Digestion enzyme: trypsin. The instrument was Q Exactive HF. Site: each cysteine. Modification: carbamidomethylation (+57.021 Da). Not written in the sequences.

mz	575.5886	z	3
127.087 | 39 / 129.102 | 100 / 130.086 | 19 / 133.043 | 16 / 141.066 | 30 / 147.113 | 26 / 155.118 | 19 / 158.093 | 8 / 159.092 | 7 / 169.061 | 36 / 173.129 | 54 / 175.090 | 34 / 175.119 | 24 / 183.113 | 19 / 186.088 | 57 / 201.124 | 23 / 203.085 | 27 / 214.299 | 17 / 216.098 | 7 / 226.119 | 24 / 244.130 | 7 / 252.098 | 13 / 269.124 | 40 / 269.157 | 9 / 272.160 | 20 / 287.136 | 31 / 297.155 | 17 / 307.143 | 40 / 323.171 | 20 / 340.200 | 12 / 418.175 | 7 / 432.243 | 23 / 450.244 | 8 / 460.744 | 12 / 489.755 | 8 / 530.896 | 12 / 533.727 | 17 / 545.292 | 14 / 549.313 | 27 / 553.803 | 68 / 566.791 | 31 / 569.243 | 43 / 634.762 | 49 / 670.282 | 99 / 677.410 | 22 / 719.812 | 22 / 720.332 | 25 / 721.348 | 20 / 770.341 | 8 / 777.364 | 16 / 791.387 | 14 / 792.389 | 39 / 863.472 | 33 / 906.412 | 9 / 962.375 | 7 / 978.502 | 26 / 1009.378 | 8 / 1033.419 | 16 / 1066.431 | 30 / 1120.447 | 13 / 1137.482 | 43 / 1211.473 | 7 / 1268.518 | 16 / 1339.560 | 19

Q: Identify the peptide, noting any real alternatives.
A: ANTVAMACERGEQCK
Probability correct: 99%

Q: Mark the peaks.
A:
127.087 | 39 [n/a] / 129.102 | 100 [y1-H2O] / 130.086 | 19 [y1-NH3] / 133.043 | 16 [imm(C(cam))] / 141.066 | 30 [n/a] / 147.113 | 26 [y1] / 155.118 | 19 [n/a] / 158.093 | 8 [a2] / 159.092 | 7 [n/a] / 169.061 | 36 [b2-NH3] / 173.129 | 54 [internal-TV-CO] / 175.090 | 34 [internal-AM-CO] / 175.119 | 24 [n/a] / 183.113 | 19 [internal-TV-H2O] / 186.088 | 57 [b2] / 201.124 | 23 [internal-TV] / 203.085 | 27 [internal-AM] / 214.299 | 17 [n/a] / 216.098 | 7 [internal-NT] / 226.119 | 24 [n/a] / 244.130 | 7 [n/a] / 252.098 | 13 [n/a] / 269.124 | 40 [b3-H2O] / 269.157 | 9 [n/a] / 272.160 | 20 [internal-TVA] / 287.136 | 31 [b3] / 297.155 | 17 [n/a] / 307.143 | 40 [y2] / 323.171 | 20 [n/a] / 340.200 | 12 [n/a] / 418.175 | 7 [y3-NH3] / 432.243 | 23 [n/a] / 450.244 | 8 [n/a] / 460.744 | 12 [n/a] / 489.755 | 8 [n/a] / 530.896 | 12 [n/a] / 533.727 | 17 [y8++] / 545.292 | 14 [n/a] / 549.313 | 27 [n/a] / 553.803 | 68 [n/a] / 566.791 | 31 [n/a] / 569.243 | 43 [y9++] / 634.762 | 49 [y10++] / 670.282 | 99 [y11++] / 677.410 | 22 [n/a] / 719.812 | 22 [y12++] / 720.332 | 25 [n/a] / 721.348 | 20 [n/a] / 770.341 | 8 [y13++] / 777.364 | 16 [y6] / 791.387 | 14 [n/a] / 792.389 | 39 [n/a] / 863.472 | 33 [n/a] / 906.412 | 9 [y7] / 962.375 | 7 [n/a] / 978.502 | 26 [n/a] / 1009.378 | 8 [n/a] / 1033.419 | 16 [n/a] / 1066.431 | 30 [y8] / 1120.447 | 13 [y9-NH3] / 1137.482 | 43 [y9] / 1211.473 | 7 [n/a] / 1268.518 | 16 [y10] / 1339.560 | 19 [y11]

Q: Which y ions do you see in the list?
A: y1, y2, y6, y7, y8, y9, y10, y11, y12 and y13.

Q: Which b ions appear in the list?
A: b2 and b3.